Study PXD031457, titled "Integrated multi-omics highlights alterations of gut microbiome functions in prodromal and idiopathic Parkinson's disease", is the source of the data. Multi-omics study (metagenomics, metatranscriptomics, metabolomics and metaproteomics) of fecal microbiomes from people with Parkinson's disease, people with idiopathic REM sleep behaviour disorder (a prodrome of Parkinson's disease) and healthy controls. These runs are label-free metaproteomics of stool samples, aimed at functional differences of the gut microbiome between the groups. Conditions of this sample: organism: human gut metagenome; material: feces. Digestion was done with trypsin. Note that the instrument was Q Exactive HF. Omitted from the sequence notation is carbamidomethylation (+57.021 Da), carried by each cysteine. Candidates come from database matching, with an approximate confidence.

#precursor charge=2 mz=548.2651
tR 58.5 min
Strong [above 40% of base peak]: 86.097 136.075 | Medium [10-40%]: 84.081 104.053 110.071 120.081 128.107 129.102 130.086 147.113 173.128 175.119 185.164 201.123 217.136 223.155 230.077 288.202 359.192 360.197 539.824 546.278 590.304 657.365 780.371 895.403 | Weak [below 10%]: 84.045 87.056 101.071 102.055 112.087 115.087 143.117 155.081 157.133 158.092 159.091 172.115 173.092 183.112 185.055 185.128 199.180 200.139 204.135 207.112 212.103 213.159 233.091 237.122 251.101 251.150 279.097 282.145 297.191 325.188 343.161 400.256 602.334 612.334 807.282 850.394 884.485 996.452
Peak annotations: 175.119 (y1 +R), 360.197 (y3 +GQ), 546.278 (y4 +W), 780.371 (y6 +SF), 895.403 (y7 +D), 996.452 (y8 +T), 201.123 (b2 +VT), 158.092 (y1-17), 183.112 (b2-18), 173.128 (a2), 84.045 (Imm-Q-17), 101.071 (Imm-Q), 112.087 (Imm-R-17), 120.081 (Imm-F), 159.091 (Imm-W)
Sequences that fit:
  VTDSFWGQR (99%)
PTMs: none | Precursor mass error: +1.0 ppm | Intensity explained: 25% | Backbone bonds with an ion: 6 of 8 | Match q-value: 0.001 | Precursor neutral mass: 1094.516 Da | Residues the ladder does not order: S4-F5, G7-Q8